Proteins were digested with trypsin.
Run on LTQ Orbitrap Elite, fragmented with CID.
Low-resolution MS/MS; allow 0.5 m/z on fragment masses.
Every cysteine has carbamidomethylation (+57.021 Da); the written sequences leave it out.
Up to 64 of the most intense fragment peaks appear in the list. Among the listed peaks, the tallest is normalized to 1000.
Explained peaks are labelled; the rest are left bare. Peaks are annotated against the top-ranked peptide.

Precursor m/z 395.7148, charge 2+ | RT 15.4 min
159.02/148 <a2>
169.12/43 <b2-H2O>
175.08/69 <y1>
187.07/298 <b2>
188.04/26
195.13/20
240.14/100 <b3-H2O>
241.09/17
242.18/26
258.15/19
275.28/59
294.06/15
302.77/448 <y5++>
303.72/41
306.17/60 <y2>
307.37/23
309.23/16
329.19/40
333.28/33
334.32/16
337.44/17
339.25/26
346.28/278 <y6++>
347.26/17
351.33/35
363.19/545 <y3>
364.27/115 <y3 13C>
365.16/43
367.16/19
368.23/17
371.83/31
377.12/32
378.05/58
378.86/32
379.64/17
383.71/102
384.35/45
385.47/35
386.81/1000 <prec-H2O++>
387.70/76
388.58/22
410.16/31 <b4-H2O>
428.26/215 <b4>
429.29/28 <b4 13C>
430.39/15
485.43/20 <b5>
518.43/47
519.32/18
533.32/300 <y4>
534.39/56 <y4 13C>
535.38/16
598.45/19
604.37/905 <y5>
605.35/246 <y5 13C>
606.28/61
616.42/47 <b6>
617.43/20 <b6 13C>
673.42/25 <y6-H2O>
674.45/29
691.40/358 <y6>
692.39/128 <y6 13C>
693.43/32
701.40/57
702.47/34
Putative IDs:
#1 VSAK[Acetyl]GMR 99%
Chemical formula: C32H59N11O10S
Calculated monoisotopic mass: 789.4167 Da
Bond coverage: 6 of 6
Neutral mass: 789.415 Da
Residues the ladder does not order: none